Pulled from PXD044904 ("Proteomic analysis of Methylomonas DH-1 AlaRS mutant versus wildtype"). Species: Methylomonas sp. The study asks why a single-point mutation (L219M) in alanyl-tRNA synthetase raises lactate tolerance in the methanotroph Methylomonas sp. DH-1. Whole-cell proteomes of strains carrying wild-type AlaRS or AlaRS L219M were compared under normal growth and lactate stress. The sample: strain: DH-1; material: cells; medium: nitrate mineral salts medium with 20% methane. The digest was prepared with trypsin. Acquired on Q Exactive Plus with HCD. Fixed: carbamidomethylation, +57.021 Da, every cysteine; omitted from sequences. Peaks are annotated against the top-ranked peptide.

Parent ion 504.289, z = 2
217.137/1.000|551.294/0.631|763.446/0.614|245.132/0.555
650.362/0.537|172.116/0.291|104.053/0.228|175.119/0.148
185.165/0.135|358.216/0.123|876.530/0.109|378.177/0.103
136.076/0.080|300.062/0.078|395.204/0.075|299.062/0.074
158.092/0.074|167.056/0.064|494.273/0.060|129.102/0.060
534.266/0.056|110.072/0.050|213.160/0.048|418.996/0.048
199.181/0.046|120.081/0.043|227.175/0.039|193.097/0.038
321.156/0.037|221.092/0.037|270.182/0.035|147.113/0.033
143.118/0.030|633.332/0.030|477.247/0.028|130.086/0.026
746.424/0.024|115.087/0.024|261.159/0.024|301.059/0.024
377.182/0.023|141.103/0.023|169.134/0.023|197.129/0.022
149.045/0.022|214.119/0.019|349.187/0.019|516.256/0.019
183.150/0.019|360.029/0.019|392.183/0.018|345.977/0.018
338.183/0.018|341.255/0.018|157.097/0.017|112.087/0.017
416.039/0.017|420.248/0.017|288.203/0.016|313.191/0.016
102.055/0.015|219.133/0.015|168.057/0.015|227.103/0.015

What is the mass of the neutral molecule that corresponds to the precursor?
Applying (m/z − 1.00728) × 2 yields 1006.563 Da.

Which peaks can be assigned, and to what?
217.137 = a2 | 551.294 = y5 | 763.446 = y7 | 245.132 = b2 | 650.362 = y6 | 104.053 = Imm-M | 175.119 = y1 | 185.165 = internal-LV-CO | 358.216 = b3 | 876.530 = y8 | 378.177 = y3-NH3 | 136.076 = Imm-Y | 395.204 = y3 | 158.092 = y1-NH3 | 494.273 = y4 | 129.102 = internal-VG-CO | 534.266 = y5-NH3 | 213.160 = internal-LV | 199.181 = internal-LL-CO | 227.175 = internal-LL | 193.097 = internal-GY-CO | 321.156 = y2-NH3 | 221.092 = internal-GY | 270.182 = internal-LVG | 633.332 = y6-NH3 | 477.247 = y4-NH3 | 746.424 = y7-NH3 | 377.182 = internal-GVGY | 214.119 = internal-GVG | 338.183 = y2 | 157.097 = internal-VG | 112.087 = Imm-R-NH3

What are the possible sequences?
#1 MLLVGVGYR [confident]

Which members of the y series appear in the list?
y1, y2, y3, y4, y5, y6, y7 and y8.

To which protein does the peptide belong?
Large ribosomal subunit protein uL6 (rplF, A0A177LU47, Methylomonas methanica), residues 87 to 95; number of other genes with the same peptide: 1.